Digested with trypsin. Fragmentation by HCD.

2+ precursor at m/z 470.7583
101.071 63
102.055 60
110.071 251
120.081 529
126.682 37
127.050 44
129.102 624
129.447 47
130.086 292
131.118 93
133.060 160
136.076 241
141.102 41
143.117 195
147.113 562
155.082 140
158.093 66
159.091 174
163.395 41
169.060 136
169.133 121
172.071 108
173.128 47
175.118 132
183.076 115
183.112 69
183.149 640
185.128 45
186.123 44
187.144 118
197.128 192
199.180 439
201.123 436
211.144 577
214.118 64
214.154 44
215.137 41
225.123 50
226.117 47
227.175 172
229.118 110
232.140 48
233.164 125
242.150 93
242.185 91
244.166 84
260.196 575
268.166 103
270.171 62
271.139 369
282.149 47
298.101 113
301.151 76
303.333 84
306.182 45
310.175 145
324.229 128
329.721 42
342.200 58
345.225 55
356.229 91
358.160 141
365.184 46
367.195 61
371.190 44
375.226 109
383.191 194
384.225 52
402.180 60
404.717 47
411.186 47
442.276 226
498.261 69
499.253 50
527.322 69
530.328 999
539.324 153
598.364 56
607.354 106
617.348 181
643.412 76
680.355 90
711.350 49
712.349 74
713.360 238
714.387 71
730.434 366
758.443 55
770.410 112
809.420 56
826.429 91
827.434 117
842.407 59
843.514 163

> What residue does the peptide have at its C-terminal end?
It is lysine (K).

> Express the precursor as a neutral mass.
It is 939.502 Da, since (m/z − 1.00728) × 2 gives that value.

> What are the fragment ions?
147.113  y1
260.196  y2
530.328  y5
643.412  y6
758.443  y7
183.076  b2
298.101  b3
411.186  b4
129.102  y1-H2O
130.086  y1-NH3
242.185  y2-H2O
155.082  a2
383.191  a4
271.139  int(GNV)
384.225  int(IGNV)
101.071  immonium Q

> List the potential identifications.
(pyro)-QADIGNVIK
Assignment confidence: very high
Not ruled out: none

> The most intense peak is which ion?
The ion at m/z 530.328 is y5, corresponding to the last 5 residues (GNVIK), charge 1+.

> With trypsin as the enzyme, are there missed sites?
Missed cleavages: none.

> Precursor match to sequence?
The error is -0.5 ppm, given a calculated m/z of 470.7585.